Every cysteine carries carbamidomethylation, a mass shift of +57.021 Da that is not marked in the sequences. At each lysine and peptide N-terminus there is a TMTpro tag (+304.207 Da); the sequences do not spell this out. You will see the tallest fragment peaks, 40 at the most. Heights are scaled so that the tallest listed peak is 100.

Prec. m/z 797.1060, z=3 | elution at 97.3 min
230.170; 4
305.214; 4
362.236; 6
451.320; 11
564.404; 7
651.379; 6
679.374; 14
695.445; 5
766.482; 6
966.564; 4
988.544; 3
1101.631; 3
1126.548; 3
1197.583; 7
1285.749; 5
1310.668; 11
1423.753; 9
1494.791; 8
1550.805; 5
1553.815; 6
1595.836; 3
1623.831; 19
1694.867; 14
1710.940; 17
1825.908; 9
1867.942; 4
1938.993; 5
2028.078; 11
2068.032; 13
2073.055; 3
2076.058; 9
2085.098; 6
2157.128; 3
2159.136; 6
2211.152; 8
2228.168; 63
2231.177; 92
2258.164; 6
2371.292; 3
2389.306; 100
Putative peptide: GPGYPQAEALLAEAMLK with a sodium ion in place of a proton (+21.982 Da) (unlocalised)
Posterior probability: 0.90
From protein: Endophilin-A1 (Sh3gl2, O35179)
Taxon: Rattus norvegicus
Precursor neutral mass: 2388.296 Da
Fragment annotation: 305.214: whole tag; 362.236: b_1; 451.320: y_1; 564.404: y_2; 651.379: a_4; 679.374: b_4; 695.445: y_3; 766.482: y_4; 966.564: y_6; 1126.548: b_8; 1197.583: b_9; 1310.668: b_10; 1423.753: b_11; 1494.791: b_12; 1595.836: a_13; 1623.831: b_13; 1694.867: b_14; 1710.940: y_13; 1825.908: b_15; 1938.993: b_16; 2028.078: y_16; 2389.306: precursor

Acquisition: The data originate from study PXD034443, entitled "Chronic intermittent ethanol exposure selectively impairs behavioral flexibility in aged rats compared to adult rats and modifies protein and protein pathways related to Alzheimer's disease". The sample was prepared from Rattus norvegicus. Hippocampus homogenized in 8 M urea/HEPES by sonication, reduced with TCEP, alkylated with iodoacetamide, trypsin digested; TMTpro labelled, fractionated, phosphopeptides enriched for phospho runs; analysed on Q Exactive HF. Experimental condition: material: hippocampus; time: aged (70 weeks old at start); tmt mix: ethanol gavage and water gavage rats; fraction: 6. Enzyme: trypsin. Measurements were performed with Q Exactive HF as the instrument.